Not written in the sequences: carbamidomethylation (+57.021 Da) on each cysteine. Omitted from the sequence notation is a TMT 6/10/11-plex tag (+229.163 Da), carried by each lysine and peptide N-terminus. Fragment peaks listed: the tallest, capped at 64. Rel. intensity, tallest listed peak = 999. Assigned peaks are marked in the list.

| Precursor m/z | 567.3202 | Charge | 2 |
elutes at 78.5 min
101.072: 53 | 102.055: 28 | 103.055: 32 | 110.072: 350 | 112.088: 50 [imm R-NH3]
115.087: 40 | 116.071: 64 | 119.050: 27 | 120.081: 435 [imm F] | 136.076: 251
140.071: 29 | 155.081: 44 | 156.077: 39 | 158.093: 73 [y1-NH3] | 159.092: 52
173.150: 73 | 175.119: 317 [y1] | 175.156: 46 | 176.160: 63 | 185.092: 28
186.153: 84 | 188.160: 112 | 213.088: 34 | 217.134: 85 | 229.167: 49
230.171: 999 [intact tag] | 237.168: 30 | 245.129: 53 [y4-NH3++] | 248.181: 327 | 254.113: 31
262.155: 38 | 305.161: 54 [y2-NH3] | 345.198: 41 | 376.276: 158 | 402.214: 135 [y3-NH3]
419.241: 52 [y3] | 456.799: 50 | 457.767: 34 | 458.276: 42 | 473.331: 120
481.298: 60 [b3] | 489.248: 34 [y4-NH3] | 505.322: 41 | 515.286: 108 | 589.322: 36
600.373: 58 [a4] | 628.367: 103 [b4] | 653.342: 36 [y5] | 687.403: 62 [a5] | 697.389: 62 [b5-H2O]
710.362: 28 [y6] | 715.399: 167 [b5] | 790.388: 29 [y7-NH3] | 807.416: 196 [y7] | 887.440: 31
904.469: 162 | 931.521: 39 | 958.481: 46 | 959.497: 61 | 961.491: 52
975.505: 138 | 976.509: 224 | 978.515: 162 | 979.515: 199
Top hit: PPGFSPFR - 0.99
Explained intensity: 44%
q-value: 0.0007
Measured neutral mass: 1132.626 Da

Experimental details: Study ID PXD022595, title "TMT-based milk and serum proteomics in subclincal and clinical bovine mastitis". This sample is of Bos taurus origin. Experimental condition: material: serum. The proteins were cleaved with trypsin. Acquisition instrument: Q Exactive.